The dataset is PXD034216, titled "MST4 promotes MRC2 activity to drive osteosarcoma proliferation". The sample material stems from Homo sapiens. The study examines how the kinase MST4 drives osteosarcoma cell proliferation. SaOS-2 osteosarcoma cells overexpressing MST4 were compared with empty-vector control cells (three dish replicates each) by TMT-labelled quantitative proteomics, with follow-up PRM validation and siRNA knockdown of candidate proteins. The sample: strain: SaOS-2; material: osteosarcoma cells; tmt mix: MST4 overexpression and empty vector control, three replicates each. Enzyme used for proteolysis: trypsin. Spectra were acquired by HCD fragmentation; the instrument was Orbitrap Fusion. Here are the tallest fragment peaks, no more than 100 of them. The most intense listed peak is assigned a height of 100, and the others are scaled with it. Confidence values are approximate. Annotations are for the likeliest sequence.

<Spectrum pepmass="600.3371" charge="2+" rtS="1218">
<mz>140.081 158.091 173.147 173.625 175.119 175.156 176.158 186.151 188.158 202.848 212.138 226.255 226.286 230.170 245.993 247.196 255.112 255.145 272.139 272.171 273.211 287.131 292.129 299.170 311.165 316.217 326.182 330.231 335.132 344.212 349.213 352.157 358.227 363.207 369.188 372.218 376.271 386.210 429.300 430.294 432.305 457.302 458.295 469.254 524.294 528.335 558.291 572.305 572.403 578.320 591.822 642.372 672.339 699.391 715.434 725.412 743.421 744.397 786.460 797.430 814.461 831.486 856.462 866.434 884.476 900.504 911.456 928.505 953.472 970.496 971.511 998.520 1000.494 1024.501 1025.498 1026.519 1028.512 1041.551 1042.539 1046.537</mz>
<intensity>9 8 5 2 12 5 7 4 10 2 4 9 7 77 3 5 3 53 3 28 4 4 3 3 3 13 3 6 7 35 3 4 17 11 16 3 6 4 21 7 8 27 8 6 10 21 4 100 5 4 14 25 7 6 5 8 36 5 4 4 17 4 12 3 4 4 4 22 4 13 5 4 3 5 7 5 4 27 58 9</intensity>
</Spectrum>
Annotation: 158.091 [y1-NH3]; 175.119 [y1]; 230.170 [tag ion]; 255.145 [y2-NH3]; 272.171 [y2]; 299.170 [internal LAN]; 316.217 [a1]; 344.212 [b1]; 369.188 [y3-NH3]; 386.210 [y3]; 429.300 [a2]; 457.302 [b2]; 528.335 [b3]; 558.291 [y5]; 591.822 [precursor-NH3^2]; 642.372 [b4]; 672.339 [y6]; 725.412 [b5-H2O]; 743.421 [b5]; 786.460 [a6]; 797.430 [b6-NH3]; 814.461 [b6]; 856.462 [y8]; 900.504 [a7]; 928.505 [b7]
Match: (tmt)-NLANTANPR - 99%
Modifications: a TMT 6/10/11-plex tag on the N-terminus | Formula: C47[13C]4H87N16[15N]O16 | Calculated monoisotopic mass: 1198.6621 Da | Precursor error: -2.1 ppm | Cleavages seen: 8 of 8 | Species: Homo sapiens | Neutral mass: 1198.660 Da | Order not fixed by the main ion series: none